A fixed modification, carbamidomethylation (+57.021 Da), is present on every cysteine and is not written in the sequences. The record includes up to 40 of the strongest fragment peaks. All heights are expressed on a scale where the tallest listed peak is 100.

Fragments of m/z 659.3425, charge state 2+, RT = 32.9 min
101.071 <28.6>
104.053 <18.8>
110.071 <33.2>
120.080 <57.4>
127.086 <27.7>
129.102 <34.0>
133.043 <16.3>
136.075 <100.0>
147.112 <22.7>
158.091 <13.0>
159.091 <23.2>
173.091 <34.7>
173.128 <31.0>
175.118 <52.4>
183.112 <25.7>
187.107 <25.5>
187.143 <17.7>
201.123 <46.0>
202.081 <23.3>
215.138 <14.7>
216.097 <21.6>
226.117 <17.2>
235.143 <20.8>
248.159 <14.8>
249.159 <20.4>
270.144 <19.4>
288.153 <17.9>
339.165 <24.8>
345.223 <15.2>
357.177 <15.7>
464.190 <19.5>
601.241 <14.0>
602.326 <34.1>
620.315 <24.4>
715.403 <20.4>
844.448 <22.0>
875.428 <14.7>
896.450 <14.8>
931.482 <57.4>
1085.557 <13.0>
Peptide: NTK[+43.0058]SEIAELNR
Confidence: probable
Also possible: none
Modified residues: carbamylation on K3
Chemical formula: C53H92N18O21
Calculated mass: 1316.6684 Da
Precursor mass error: +1.5 ppm
Backbone bonds with an ion: 6 of 10
Neutral mass: 1316.670 Da
Order not shown by the fragments: N1-T2, A7-N10
Fragment matches: 158.091 y1-NH3, 175.118 y1, 216.097 b2, 339.165 int(ELN-H2O), 357.177 int(ELN), 602.326 y5, 715.403 y6, 844.448 y7, 931.482 y8, 1085.557 y9-NH3

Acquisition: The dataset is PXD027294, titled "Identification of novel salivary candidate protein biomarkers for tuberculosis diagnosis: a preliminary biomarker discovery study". Sampled organism(s): Homo sapiens. The sample: material: saliva. Protease for the digest: trypsin. MS/MS on Q Exactive, fragmentation by HCD.